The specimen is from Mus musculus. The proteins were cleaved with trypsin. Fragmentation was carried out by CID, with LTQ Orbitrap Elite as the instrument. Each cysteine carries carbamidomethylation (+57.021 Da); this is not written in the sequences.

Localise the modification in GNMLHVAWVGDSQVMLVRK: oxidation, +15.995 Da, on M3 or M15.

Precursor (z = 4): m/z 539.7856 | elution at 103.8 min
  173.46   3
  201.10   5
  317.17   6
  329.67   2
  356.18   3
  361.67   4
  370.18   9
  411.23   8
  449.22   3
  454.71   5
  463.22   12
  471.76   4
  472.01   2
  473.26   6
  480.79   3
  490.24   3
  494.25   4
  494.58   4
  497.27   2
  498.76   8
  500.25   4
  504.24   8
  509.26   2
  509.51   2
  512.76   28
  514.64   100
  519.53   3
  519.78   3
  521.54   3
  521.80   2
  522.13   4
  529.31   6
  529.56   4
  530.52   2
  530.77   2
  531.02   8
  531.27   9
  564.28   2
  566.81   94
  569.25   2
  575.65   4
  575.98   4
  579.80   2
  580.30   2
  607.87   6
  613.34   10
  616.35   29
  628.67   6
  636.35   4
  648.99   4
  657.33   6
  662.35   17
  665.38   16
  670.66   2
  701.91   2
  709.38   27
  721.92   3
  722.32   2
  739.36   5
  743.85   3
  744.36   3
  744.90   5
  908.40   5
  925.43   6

What is seen for b9++ at 512.76, y10++ at 566.81 and y11++ at 616.35 fits M3 and does not fit M15. site: M3 | peptide: GNM[Oxidation]LHVAWVGDSQVMLVRK.

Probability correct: 90%
Assignments: 361.67 is b7-NH3++ | 370.18 is b7++ | 411.23 is y11+++ | 454.71 is b8-NH3++ | 463.22 is b8++ | 473.26 is y12+++ | 480.79 is y8++ | 494.25 is int HVAW | 504.24 is b9-NH3++ | 512.76 is b9++ | 566.81 is y10++ | 569.25 is b5 | 575.65 is y15+++ | 575.98 is y15+++ 13C | 613.34 is y16+++ | 616.35 is y11++ | 662.35 is y17+++ | 709.38 is y12++ | 739.36 is b7 | 744.90 is y13++ | 908.40 is b8-NH3 | 925.43 is b8